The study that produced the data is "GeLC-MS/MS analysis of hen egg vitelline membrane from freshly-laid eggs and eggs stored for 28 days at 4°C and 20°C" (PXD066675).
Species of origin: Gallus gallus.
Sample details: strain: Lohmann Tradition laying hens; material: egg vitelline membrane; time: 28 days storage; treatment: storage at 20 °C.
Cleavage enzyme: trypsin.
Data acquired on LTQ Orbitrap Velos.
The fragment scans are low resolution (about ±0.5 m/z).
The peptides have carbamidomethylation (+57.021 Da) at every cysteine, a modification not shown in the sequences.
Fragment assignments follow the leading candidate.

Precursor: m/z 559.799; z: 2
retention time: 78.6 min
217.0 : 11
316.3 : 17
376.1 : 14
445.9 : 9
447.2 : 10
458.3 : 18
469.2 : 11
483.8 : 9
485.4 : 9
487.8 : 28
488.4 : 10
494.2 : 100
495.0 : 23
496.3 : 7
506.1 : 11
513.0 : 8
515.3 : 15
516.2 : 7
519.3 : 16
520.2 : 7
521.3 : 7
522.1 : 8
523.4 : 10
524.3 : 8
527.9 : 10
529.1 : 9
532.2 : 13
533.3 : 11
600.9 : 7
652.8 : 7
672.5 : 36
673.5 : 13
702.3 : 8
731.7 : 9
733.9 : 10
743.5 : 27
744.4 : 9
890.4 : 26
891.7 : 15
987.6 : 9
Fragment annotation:
376.1 → b3
445.9 → y8++
447.2 → b4
458.3 → y4
485.4 → y9-H2O++
494.2 → y9++
532.2 → a5
672.5 → y6
673.5 → y6 isotope
743.5 → y7
744.4 → y7 isotope
890.4 → y8
987.6 → y9
Rank 1: MPFALTPVDK (99%)
Chemical formula: C52H83N11O14S
Theoretical neutral mass: 1117.5842 Da
Matched intensity: 49%
Bonds covered: 5 of 9